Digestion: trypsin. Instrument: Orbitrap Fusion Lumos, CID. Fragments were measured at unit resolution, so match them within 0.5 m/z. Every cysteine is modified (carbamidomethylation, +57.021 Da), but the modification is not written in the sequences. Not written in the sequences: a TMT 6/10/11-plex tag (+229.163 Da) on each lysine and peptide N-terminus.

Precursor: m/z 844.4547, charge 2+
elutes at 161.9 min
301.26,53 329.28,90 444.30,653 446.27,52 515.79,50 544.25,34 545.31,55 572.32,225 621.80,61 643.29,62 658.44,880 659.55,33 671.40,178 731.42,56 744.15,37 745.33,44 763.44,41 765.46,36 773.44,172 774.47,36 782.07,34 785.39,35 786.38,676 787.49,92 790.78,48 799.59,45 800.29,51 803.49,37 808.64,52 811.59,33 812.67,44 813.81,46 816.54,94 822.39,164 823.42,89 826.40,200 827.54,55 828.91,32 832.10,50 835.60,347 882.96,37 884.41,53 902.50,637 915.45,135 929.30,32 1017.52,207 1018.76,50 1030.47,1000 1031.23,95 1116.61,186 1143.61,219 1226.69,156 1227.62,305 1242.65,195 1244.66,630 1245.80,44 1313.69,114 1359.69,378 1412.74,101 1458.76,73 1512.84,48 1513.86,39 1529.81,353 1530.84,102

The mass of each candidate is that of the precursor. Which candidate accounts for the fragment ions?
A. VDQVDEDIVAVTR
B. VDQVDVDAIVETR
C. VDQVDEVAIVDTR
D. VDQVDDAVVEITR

Choice A (VDQVDEDIVAVTR).

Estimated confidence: 0.99
Peak assignments: 301.26 -> a1; 329.28 -> b1; 444.30 -> b2; 446.27 -> y4; 544.25 -> a3; 545.31 -> y5; 572.32 -> b3; 658.44 -> y6; 659.55 -> y6+i; 671.40 -> b4; 773.44 -> y7; 774.47 -> y7+i; 786.38 -> b5; 787.49 -> b5+i; 835.60 -> parent-H2O^2; 884.41 -> y8-H2O; 902.50 -> y8; 915.45 -> b6; 1017.52 -> y9; 1030.47 -> b7; 1116.61 -> y10; 1143.61 -> b8; 1226.69 -> y11-H2O; 1227.62 -> y11-NH3; 1242.65 -> b9; 1244.66 -> y11; 1245.80 -> y11+i; 1313.69 -> b10; 1359.69 -> y12; 1412.74 -> b11